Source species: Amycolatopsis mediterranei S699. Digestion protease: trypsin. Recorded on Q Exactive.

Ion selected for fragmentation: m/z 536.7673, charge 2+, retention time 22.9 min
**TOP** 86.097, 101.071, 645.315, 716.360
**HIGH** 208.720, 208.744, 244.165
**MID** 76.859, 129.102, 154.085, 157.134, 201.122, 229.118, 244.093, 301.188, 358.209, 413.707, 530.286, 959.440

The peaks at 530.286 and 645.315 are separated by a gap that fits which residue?
The spacing of 115.029 matches aspartate (D), whose residue mass is 115.027.

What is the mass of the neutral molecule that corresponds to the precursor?
1071.520 Da, the result of (m/z minus 1.00728) times 2.

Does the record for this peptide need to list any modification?
No, none.

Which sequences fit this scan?
LDQADATNPK
Confidence: 0.99

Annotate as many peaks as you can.
Imm-L/I at 86.097, Imm-Q at 101.071, y1-H2O at 129.102, a2 at 201.122, b2 at 229.118, internal DQ at 244.093, y2 at 244.165, y3 at 358.209, y8-H2O++ at 413.707, y5 at 530.286, y6 at 645.315, y7 at 716.360, y9 at 959.440

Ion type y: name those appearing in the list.
y2, y3, y5, y6, y7 and y9.

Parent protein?
Phospho-2-dehydro-3-deoxyheptonate aldolase (RAM_11765, A0A9R0U7Q0), residues 258 to 267.